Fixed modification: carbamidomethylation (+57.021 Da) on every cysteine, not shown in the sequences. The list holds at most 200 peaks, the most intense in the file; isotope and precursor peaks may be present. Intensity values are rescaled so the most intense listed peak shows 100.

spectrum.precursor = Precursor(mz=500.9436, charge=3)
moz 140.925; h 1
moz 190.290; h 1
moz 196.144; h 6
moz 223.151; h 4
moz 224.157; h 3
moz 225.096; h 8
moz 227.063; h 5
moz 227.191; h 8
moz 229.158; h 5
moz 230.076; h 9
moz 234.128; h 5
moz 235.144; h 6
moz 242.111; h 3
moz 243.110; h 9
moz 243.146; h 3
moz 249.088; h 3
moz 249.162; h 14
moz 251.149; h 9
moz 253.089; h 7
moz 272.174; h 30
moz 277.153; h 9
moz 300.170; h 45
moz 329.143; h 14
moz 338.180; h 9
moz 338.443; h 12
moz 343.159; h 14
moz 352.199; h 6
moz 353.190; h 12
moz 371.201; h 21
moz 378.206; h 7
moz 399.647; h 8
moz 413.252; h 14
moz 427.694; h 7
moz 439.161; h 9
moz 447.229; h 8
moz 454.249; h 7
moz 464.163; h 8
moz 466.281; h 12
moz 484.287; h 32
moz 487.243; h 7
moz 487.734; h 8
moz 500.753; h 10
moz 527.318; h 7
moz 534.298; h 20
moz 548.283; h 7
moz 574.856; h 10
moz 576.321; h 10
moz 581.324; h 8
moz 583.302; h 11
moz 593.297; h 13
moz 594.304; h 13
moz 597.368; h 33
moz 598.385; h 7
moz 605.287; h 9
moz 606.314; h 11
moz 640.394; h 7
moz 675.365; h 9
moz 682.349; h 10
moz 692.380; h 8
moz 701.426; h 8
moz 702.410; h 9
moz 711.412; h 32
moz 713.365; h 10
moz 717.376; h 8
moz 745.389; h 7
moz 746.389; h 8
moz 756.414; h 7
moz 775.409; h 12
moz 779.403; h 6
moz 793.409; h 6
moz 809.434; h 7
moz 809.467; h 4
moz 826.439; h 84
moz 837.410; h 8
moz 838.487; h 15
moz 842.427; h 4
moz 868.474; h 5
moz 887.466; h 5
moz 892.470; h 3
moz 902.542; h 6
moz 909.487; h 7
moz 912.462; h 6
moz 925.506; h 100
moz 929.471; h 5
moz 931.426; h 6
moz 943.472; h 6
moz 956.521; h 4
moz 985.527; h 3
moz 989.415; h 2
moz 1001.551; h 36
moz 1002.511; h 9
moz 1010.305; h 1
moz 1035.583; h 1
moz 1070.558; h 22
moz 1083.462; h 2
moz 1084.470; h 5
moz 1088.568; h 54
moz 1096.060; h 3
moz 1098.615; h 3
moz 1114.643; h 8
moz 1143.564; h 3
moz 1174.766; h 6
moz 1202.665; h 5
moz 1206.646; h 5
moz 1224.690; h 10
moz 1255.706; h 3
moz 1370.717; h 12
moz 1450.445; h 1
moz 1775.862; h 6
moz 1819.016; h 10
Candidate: LWIYVDNILHSK (99%)
Mods: none
Calculated monoisotopic mass: 1499.8136 Da
Mass error: -3.1 ppm
Share of listed intensity explained: 49%
Taxon: Mus musculus
Observed mass: 1499.809 Da
Residues whose order the peaks leave open: L1-W2, H10-K12
Peak annotations:
371.201 → y3 +HSK
484.287 → y4 +L
597.368 → y5 +I
711.412 → y6 +N
826.439 → y7 +D
925.506 → y8 +V
1088.568 → y9 +Y
300.170 → b2 +LW
413.252 → b3 +I
576.321 → b4 +Y
353.190 → y3-H2O
466.281 → y4-H2O
454.249 → y8-H2O^2
1070.558 → y9-H2O
1370.717 → y11-NH3
272.174 → a2
225.096 → internal HS
230.076 → internal DN
251.149 → internal LH
277.153 → internal IY
329.143 → internal VDN
338.180 → internal LHS
343.159 → internal DNI

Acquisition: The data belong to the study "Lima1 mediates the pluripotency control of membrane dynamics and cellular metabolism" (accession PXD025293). The sample was obtained from Mus musculus. Digestion was done with trypsin. MS instrument: timsTOF Pro. Multiply charged fragments may be listed at their singly charged m/z, since the data were charge-deconvoluted.